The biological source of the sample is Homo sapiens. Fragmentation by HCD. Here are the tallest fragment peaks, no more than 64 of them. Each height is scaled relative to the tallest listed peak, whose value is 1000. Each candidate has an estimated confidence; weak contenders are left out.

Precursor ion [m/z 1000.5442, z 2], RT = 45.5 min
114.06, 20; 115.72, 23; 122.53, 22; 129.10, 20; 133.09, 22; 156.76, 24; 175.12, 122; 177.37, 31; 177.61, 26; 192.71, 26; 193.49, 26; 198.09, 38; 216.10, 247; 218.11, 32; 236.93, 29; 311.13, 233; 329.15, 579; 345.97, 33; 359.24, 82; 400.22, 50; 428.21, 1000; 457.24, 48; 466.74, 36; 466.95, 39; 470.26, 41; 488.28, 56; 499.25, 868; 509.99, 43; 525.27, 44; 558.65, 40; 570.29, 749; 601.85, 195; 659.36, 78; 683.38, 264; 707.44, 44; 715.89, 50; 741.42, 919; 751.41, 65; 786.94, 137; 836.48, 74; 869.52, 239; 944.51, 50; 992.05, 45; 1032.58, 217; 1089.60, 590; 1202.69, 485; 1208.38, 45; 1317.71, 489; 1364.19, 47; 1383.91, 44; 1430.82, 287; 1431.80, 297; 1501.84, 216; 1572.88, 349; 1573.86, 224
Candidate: (ac)-ASQVAALDLGYKPGVEAIR - 99%
Theoretical neutral mass: 1999.0738 Da; Precursor mass error: +0.0 ppm; Matched intensity: 86%; Bonds covered: 14 of 18; Organism: Homo sapiens; Measured neutral mass: 1999.074 Da
Fragment assignments: b4 = 428.21 | y7 = 741.42 | b5 = 499.25 | b6 = 570.29 | y10 = 1089.60 | b3 = 329.15 | y12 = 1317.71 | y11 = 1202.69 | y15 = 1572.88 | y13 = 1430.82 | b7 = 683.38 | internal SQ = 216.10 | y8 = 869.52 | b3-H2O = 311.13 | y9 = 1032.58 | y14 = 1501.84 | y11^2+ = 601.85 | y15^2+ = 786.94 | y1 = 175.12 | y3 = 359.24 | y12^2+ = 659.36 | y16^2+ = 836.48 | y14^2+ = 751.41 | y4 = 488.28 | a4 = 400.22 | precursor-NH3^2+ = 992.05 | internal SQ-H2O = 198.09 | b1 = 114.06